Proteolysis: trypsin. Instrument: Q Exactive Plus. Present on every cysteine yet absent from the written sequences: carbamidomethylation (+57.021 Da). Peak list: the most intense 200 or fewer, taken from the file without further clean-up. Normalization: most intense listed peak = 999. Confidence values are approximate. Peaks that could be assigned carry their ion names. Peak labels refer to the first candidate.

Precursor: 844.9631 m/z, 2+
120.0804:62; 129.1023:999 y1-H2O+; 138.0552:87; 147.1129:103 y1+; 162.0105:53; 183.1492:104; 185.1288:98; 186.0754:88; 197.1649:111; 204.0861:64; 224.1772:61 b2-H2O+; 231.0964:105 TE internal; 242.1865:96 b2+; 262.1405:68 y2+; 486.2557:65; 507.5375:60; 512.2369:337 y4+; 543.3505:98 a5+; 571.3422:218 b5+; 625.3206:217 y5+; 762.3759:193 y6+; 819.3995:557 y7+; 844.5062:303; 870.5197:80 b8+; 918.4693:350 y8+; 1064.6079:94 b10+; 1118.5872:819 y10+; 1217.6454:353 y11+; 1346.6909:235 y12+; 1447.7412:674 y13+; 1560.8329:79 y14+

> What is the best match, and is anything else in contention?
* KITEVSLVGHLSYDK (confident)

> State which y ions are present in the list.
y1, y2, y4, y5, y6, y7, y8, y10, y11, y12, y13 and y14.

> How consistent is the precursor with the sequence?
The deviation from the calculated m/z of 844.9645 is -1.7 ppm.

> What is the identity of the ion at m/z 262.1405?
The ion y2+ gives the peak at m/z 262.1405; it corresponds to the last 2 residues (DK), charge 1+.

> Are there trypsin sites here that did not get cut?
1, after K1.